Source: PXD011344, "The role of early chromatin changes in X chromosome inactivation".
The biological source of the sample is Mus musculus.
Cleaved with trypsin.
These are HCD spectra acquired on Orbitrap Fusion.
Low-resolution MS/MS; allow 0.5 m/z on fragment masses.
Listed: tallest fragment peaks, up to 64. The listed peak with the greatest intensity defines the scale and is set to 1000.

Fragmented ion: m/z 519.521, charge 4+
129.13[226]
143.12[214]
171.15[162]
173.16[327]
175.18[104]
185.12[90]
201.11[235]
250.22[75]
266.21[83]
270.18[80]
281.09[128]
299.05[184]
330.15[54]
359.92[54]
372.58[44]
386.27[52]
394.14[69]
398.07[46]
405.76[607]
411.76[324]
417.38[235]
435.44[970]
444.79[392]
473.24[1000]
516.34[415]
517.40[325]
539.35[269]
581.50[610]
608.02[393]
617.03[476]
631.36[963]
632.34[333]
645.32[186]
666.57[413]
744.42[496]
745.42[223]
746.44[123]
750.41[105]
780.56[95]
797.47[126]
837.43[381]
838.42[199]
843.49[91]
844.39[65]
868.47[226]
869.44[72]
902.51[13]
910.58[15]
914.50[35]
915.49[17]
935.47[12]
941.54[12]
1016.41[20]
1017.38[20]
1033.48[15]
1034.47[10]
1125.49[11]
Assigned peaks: 175.18: y1, 645.32: y5, 744.42: y6, 372.58: y6(2+), 914.50: y8, 608.02: y11(2+), 581.50: b11(2+), 666.57: b13(2+), 797.47: y7-18, 330.15: b3-18, 868.47: b17-18(2+), 745.42: y6+i, 915.49: y8+i
Rank 1: YSPPDCTPAQTVAVIIPFR 90%
Modifications: none
Formula: C95H147N23O27S
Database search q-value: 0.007
Protein's organism: Mus musculus
Neutral mass: 2074.055 Da
Residues the ladder does not order: Y1-P8, A9-T11, V12-A13, I15-F18